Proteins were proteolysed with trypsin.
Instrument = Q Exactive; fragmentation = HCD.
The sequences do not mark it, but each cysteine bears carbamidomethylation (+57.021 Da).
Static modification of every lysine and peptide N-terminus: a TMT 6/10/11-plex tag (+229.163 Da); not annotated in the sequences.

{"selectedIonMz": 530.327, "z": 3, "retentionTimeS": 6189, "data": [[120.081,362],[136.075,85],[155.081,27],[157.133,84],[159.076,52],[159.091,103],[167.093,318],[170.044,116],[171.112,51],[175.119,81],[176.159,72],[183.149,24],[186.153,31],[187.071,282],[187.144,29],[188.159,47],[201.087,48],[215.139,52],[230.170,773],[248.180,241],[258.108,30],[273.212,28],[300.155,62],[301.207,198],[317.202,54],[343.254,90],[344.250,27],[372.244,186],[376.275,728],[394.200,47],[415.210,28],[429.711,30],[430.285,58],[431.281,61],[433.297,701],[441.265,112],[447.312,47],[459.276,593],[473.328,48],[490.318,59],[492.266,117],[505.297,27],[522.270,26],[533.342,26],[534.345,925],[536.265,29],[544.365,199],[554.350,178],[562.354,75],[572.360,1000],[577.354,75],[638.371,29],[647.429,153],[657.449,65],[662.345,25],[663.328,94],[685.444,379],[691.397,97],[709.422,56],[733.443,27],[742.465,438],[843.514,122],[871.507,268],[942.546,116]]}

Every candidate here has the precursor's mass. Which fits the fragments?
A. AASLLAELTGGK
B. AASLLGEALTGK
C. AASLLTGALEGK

B, i.e. AASLLGEALTGK.

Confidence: very strong, 99%
Marked peaks: 159.08 is int AS | 171.11 is int LG | 187.07 is int GE | 187.14 is int LT-28 | 201.09 is int EA | 215.14 is int LT | 230.17 is tag ion | 258.11 is int GEA | 273.21 is a1 | 300.16 is int LGE | 301.21 is b1 | 344.25 is a2 | 372.24 is b2 | 376.28 is y1 | 431.28 is a3 | 433.30 is y2 | 441.27 is b3-18 | 459.28 is b3 | 534.35 is y3 | 544.37 is a4 | 554.35 is b4-18 | 572.36 is b4 | 647.43 is y4 | 657.45 is a5 | 685.44 is b5 | 742.47 is b6 | 843.51 is a7 | 871.51 is b7 | 942.55 is b8